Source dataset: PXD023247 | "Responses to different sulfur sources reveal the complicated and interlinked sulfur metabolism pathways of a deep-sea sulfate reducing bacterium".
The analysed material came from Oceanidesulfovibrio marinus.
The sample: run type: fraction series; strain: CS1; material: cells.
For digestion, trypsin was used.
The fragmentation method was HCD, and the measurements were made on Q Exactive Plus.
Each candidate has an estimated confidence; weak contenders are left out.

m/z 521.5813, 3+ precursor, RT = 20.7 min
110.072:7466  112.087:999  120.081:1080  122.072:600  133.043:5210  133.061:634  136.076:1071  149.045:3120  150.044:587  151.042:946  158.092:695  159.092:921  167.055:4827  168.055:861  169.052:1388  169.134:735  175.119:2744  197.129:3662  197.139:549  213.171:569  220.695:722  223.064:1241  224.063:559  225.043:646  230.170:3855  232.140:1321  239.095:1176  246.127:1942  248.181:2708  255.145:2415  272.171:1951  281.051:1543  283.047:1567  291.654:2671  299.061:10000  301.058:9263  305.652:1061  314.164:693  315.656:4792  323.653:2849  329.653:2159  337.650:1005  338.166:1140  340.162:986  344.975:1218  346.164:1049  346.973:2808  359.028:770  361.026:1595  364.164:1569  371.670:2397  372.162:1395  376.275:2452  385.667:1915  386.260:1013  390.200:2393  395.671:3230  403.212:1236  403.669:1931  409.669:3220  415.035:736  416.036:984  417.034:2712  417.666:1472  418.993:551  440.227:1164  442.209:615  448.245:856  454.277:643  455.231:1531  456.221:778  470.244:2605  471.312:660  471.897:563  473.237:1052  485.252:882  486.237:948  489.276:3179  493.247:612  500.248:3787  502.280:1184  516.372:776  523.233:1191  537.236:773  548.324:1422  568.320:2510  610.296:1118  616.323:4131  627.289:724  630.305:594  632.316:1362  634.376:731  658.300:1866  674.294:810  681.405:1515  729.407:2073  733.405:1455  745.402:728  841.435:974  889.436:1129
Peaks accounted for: y1 +R = 175.119 | y2 +P = 272.171 | y3 +M = 403.212 | y4 +V = 502.280 | y5 +N = 616.323 | y6 +I = 729.407 | y7 +C(cam) = 889.436 | b1 +(tmt)-C(cam) = 390.200 | b2 +M(ox) = 537.236 | b3 +H = 674.294 | b3^2 = 337.650 | b4^2 +C(cam) = 417.666 | y1-NH3 = 158.092 | y2-NH3 = 255.145 | y4-NH3 = 485.252 | b2-CH4SO = 473.237 | b3-CH4SO = 610.296 | precursor-CH4SO^3 = 500.248 | immonium H = 110.072 | immonium R-NH3 = 112.087 | immonium C(cam) = 133.043 | whole tag = 230.170
Peptide: (tmt)-C(cam)M(ox)HC(cam)INVMPR
How sure: 99%
Formula: C60[13C]4H108N19[15N]O17S4; Calculated monoisotopic mass: 1561.7189 Da; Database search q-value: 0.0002; From protein: Dissimilatory-type sulfite reductase subunit alpha (dsrA, A0A6P1ZMT0); Residues: 306-315; Taxon: Oceanidesulfovibrio marinus; Residues the ladder does not order: none